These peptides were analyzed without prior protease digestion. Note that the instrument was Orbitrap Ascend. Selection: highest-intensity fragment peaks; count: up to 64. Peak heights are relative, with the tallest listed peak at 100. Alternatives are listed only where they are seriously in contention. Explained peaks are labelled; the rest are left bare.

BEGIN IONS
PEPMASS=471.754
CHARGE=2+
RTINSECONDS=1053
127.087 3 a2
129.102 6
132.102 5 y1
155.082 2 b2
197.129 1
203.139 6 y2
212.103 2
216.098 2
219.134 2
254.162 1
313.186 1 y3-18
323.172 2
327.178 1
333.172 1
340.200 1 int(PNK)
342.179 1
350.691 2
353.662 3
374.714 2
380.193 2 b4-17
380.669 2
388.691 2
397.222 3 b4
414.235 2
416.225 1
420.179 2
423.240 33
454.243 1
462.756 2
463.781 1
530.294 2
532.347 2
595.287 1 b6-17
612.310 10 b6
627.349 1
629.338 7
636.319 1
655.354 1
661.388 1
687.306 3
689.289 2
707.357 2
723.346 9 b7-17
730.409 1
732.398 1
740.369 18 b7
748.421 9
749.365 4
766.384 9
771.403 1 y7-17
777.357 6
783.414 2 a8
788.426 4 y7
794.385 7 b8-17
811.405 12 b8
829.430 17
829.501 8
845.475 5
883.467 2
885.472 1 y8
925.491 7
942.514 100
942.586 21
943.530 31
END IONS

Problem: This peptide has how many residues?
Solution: The peptide has 9 residues.

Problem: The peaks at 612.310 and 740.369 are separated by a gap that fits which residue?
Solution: Gap of 128.059 observed, consistent with residue mass 128.059 for glutamine (Q).

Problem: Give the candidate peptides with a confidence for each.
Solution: GPNKSQQAL 99%

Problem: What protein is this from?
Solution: Transforming acidic coiled-coil-containing protein 2 (TACC2, O95359), residues 989 to 997.

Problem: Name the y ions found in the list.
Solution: y1, y2, y7 and y8.